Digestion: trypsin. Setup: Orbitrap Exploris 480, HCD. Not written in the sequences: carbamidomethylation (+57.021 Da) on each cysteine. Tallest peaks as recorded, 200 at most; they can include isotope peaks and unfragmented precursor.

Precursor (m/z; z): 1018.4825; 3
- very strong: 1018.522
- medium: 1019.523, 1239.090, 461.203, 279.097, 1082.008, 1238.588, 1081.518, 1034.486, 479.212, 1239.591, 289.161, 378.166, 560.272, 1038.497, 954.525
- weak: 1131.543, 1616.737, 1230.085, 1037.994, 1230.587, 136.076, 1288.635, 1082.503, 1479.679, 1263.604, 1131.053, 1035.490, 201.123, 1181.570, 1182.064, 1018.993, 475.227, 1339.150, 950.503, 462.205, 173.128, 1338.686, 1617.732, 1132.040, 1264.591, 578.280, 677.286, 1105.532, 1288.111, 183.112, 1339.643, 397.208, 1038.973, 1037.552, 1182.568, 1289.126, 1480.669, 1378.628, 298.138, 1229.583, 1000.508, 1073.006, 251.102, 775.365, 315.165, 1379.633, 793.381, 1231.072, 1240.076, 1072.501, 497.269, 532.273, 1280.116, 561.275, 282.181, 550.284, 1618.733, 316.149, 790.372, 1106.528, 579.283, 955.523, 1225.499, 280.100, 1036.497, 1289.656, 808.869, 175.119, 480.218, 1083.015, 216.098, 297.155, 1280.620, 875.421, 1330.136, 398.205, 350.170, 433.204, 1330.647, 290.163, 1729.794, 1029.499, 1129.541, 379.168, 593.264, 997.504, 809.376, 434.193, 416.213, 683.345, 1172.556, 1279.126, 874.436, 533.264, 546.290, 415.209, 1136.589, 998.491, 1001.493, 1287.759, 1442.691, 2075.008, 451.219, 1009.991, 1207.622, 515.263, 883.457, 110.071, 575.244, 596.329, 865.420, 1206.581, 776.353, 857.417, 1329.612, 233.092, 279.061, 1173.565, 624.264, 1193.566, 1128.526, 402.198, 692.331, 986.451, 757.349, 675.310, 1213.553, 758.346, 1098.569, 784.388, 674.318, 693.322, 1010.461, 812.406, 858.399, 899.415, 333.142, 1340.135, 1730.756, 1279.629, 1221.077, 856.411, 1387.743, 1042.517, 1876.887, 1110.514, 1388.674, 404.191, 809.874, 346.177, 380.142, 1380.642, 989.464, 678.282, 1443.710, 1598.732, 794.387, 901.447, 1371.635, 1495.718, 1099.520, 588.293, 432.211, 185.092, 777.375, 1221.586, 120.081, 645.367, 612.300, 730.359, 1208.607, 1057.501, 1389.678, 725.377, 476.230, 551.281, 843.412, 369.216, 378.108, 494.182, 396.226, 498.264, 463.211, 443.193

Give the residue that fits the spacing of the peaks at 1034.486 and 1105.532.
Observed 71.046, residue mass 71.037, matched to alanine (A).

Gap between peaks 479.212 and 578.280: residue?
The residue mass of valine (V) is 99.068, which matches the gap of 99.068.

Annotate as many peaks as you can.
175.119 y1, 289.161 y2, 404.191 y3, 475.227 y4, 677.286 y6, 790.372 y7, 1034.486 y9, 1105.532 y10, 1206.581 y11, 1263.604 y12, 1378.628 y13, 1479.679 y14, 1616.737 y15, 808.869 y15 2+, 1729.794 y16, 865.420 y16 2+, 1876.887 y17, 989.464 y18 2+, 2075.008 y19, 1037.994 y19 2+, 1081.518 y20 2+, 1131.053 y21 2+, 1181.570 y22 2+, 1238.588 y23 2+, 1288.111 y24 2+, 279.097 b2, 378.166 b3, 479.212 b4, 578.280 b5, 692.331 b6, 793.381 b7, 1598.732 y15-H2O, 856.411 y16-H2O 2+, 1029.499 y19-NH3 2+, 1072.501 y20-H2O 2+, 1172.556 y22-H2O 2+, 1229.583 y23-H2O 2+, 1230.085 y23-NH3 2+, 1279.126 y24-H2O 2+, 1330.136 y25-NH3 2+, 461.203 b4-H2O, 560.272 b5-H2O, 674.318 b6-H2O, 675.310 b6-NH3, 775.365 b7-H2O, 776.353 b7-NH3, 874.436 b8-H2O, 875.421 b8-NH3, 1001.493 b19-H2O 2+, 251.102 a2, 350.170 a3, 451.219 a4, 550.284 a5, 173.128 internal VT-CO, 183.112 internal VT-H2O, 185.092 internal SP, 201.123 internal VT, 216.098 internal NT, 297.155 internal TVN-H2O, 298.138 internal DVT-H2O, 315.165 internal TVN, 316.149 internal DVT, 346.177 internal PTF, 402.198 internal NTVS, 416.213 internal TVNT, 110.071 H immonium, 120.081 F immonium, 136.076 Y immonium, 280.100 b2 isotope, 290.163 y2 isotope, 379.168 b3 isotope, 462.205 b4-H2O isotope, 463.211 b4-H2O 2nd isotope, 476.230 y4 isotope, 480.218 b4 isotope, 561.275 b5-H2O isotope, 579.283 b5 isotope, 794.387 b7 isotope, 809.376 y15 2+ isotope, 809.874 y15 2+ 2nd isotope, 1035.490 y9 isotope, 1036.497 y9 2nd isotope, 1038.497 y19 2+ isotope, 1073.006 y20-H2O 2+ isotope, 1106.528 y10 isotope, 1182.064 y22 2+ isotope, 1182.568 y22 2+ 2nd isotope, 1230.587 y23-NH3 2+ isotope, 1239.090 y23 2+ isotope, 1239.591 y23 2+ 2nd isotope, 1279.629 y24-H2O 2+ isotope, 1330.647 y25-NH3 2+ isotope, 1379.633 y13 isotope, 1380.642 y13 2nd isotope, 1617.732 y15 isotope, 1618.733 y15 2nd isotope

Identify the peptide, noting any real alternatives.
YDVTVNTVSPTFIHTDGTAPFLSDADNR (very strong)

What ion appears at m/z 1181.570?
The m/z 1181.570 peak is y22 2+, meaning the last 22 residues (TVSPTFIHTDGTAPFLSDADNR), charge 2+.